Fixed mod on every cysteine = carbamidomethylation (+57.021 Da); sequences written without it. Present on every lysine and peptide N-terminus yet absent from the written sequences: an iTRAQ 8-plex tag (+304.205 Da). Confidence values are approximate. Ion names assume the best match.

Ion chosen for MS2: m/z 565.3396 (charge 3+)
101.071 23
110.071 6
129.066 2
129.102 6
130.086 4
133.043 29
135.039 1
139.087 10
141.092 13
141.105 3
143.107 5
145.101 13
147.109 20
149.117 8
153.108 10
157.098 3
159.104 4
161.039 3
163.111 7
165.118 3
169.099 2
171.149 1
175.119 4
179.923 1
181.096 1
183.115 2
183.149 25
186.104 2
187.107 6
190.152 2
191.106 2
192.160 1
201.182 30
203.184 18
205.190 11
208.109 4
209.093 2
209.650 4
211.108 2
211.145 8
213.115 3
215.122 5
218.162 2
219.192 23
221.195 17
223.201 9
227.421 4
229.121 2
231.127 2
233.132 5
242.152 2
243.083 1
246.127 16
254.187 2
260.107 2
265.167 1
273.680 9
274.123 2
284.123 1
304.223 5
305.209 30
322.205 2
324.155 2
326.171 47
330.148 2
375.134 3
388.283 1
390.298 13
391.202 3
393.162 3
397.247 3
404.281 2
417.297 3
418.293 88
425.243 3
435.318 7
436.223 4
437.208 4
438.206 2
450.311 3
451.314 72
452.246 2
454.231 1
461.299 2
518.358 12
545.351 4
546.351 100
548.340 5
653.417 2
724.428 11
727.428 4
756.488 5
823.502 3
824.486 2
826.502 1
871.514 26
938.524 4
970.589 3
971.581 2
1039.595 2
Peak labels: 451.31 [y1+], 724.43 [y3+], 823.50 [y4+], 938.52 [y5+], 418.29 [b1+], 546.35 [b2+], 756.49 [b4+], 871.51 [b5+], 970.59 [b6+], 390.30 [a1+], 518.36 [a2+], 326.17 [int. PLD], 375.13 [int. DVC], 101.07 [imm. Q], 133.04 [imm. C(cam)], 305.21 [cleaved tag]
Top hit: IQPLDVCIK
Confidence: very high, 99%
Cleavages seen: 6 of 8
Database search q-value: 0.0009
Measured neutral mass: 1692.997 Da
Stretches of unproven order: P3-L4, C7-I8

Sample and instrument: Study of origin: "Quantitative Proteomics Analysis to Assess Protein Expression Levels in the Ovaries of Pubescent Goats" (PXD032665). This one is from Capra hircus. Recorded for this sample: strain: Anhui white goat; material: ovary; itraq mix: prepubertal and pubertal ovaries. The sample was digested using trypsin. Acquisition instrument: Q Exactive HF.